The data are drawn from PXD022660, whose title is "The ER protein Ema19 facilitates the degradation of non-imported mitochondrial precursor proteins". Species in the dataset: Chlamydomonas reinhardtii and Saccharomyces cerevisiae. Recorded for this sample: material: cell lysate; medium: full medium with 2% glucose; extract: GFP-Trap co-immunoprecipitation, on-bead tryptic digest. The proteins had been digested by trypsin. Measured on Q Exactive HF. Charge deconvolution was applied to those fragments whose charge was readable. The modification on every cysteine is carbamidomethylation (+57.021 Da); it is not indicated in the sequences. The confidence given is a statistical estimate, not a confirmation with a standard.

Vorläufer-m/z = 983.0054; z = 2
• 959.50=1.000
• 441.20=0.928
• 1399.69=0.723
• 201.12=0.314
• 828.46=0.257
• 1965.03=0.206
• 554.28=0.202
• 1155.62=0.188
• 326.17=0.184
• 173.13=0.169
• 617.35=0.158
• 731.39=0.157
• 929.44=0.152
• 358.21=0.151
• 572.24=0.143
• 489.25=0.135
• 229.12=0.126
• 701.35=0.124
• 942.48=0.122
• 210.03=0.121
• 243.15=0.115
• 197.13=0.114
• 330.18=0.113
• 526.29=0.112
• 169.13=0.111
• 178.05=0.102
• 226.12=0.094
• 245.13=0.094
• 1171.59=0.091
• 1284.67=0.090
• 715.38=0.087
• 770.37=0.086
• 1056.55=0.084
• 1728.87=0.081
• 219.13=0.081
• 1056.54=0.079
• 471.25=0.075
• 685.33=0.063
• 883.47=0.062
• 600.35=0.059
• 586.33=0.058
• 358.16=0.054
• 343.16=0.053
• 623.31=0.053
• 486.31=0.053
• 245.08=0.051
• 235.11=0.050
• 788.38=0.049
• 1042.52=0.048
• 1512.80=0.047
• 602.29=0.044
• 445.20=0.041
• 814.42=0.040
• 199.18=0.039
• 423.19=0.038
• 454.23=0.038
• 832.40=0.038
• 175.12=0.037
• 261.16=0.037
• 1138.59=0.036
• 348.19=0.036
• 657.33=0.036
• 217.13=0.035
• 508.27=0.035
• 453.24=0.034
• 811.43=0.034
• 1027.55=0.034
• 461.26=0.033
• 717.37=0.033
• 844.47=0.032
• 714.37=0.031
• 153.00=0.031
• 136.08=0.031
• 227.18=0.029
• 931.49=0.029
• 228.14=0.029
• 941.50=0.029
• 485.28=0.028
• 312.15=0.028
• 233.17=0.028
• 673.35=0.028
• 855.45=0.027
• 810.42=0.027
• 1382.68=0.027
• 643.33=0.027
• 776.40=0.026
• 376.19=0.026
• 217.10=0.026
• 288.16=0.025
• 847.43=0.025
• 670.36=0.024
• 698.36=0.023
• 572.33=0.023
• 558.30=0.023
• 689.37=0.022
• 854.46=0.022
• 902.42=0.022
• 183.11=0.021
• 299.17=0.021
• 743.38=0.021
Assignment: DLNKPFLMPVEDIFSIS
Match confidence: near certain, 99%
Other candidates: none
Molecular formula: C91H141N19O27S
Theoretical neutral mass: 1963.9965 Da
Backbone bonds with an ion: 12 of 16
Peak identities: 959.50 -> b8 | 441.20 -> internal-PVED | 1399.69 -> b12 | 201.12 -> a2 | 828.46 -> b7 | 554.28 -> internal-PVEDI | 1155.62 -> b10 | 326.17 -> internal-PVE | 358.21 -> internal-PFL | 489.25 -> internal-PFLM | 229.12 -> b2 | 701.35 -> internal-PVEDIF | 942.48 -> b8-NH3 | 330.18 -> internal-IFS-H2O | 1284.67 -> b11 | 715.38 -> b6 | 1056.55 -> b9 | 1728.87 -> b15-H2O | 219.13 -> y2 | 471.25 -> b4 | 358.16 -> internal-EDI | 343.16 -> b3 | 486.31 -> internal-KPFL | 454.23 -> b4-NH3 | 1138.59 -> b10-NH3 | 348.19 -> internal-IFS | 453.24 -> y4 | 811.43 -> b7-NH3 | 941.50 -> b8-H2O | 376.19 -> internal-DIF | 288.16 -> y3-H2O | 698.36 -> b6-NH3